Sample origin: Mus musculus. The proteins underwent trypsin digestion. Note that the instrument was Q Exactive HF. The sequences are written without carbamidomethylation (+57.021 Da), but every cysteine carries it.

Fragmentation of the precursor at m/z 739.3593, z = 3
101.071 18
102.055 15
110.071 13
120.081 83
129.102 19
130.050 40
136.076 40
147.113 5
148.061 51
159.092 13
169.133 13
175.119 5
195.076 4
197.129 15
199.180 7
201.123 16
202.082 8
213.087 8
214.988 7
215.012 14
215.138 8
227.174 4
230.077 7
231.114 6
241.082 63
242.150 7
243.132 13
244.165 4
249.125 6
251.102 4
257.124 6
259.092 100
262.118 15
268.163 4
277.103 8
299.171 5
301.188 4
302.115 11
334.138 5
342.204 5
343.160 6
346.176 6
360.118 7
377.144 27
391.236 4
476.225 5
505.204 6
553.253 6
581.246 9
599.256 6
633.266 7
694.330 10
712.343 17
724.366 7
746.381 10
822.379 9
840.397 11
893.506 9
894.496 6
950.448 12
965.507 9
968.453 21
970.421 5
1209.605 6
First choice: EFANHLQQLQGAFNDLIEE
Match probability: 90%
Also possible: none
Monoisotopic mass: 2215.0546 Da; Precursor mass error: +0.7 ppm; Matched intensity: 62%; From protein: Nuclear mitotic apparatus protein 1 (Numa1, E9Q7G0); Protein's organism: Mus musculus; Neutral mass: 2215.056 Da; Termini: one end was not made by the enzyme; Order taken from the database: E1-H5, L9-Q10, A12-I17
Annotated peaks: 101.071 immonium Q, 102.055 a1+, 110.071 immonium H, 120.081 immonium F, 130.050 y1-H2O+, 148.061 y1+, 199.180 internal-LI-CO, 202.082 internal-ND-CO, 215.138 internal-IE-CO, 227.174 internal-LI, 230.077 internal-ND, 242.150 internal-LQ, 243.132 internal-IE, 249.125 a2+, 257.124 internal-QQ, 259.092 y2-H2O+, 262.118 internal-FN, 277.103 y2+, 299.171 internal-LQG, 342.204 internal-DLI, 343.160 internal-NDL, 377.144 internal-FND, 476.225 b8-NH3++, 581.246 b5-H2O+, 599.256 b5+, 694.330 b6-H2O+, 712.343 b6+, 822.379 b7-H2O+, 840.397 b7+, 950.448 y8+, 968.453 b8+, 1209.605 b10+